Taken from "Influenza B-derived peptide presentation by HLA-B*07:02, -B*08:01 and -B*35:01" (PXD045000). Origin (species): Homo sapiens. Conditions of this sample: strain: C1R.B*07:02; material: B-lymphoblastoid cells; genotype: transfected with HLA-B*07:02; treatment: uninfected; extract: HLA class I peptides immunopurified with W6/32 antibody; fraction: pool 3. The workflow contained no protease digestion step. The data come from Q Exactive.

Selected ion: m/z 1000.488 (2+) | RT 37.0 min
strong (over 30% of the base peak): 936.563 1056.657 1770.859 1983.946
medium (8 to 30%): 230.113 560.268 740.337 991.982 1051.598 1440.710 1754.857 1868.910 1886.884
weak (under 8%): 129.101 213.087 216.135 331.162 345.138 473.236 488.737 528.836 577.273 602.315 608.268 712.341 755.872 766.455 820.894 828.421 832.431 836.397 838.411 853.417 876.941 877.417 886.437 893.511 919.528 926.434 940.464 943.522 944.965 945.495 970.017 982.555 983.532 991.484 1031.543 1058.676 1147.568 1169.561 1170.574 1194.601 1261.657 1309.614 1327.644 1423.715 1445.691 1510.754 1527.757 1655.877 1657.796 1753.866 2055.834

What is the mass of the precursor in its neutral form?
1998.961 Da; that is (m/z − 1.00728) times 2.

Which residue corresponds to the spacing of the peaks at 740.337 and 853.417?
Delta = 113.080; match: leucine or isoleucine (L/I) (residue mass 113.084).

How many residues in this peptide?
The peptide is 18 residues long.

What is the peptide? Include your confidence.
  LPDNHYLSTQSALSKDPN	very strong

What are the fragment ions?
213.087 -> y2-NH3; 216.135 -> int SK; 230.113 -> y2; 331.162 -> int SKD; 345.138 -> y3; 473.236 -> y4; 560.268 -> y5; 577.273 -> b5; 712.341 -> b13-NH3++; 740.337 -> b6; 755.872 -> b14-NH3++; 828.421 -> b15++; 836.397 -> b7-NH3; 853.417 -> b7; 876.941 -> b16-H2O++; 877.417 -> b16-NH3++; 940.464 -> b8; 991.484 -> precursor-H2O++; 991.982 -> precursor-NH3++; 1147.568 -> y11; 1169.561 -> b10; 1309.614 -> b12-H2O; 1327.644 -> b12; 1423.715 -> y13; 1440.710 -> b13; 1527.757 -> b14; 1657.796 -> y15-NH3; 1753.866 -> b16-NH3; 1770.859 -> b16; 1868.910 -> y17-H2O; 1886.884 -> y17

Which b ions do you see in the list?
b5, b6, b7, b8, b10, b12, b13, b14, b15 and b16.

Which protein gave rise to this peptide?
Green fluorescent protein (GFP, P42212, Aequorea victoria), residues 195 to 212.

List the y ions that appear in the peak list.
y2, y3, y4, y5, y11, y13 and y17.

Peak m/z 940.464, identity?
Peak at m/z 940.464, assigned b8: the first 8 residues (LPDNHYLS), charge 1+.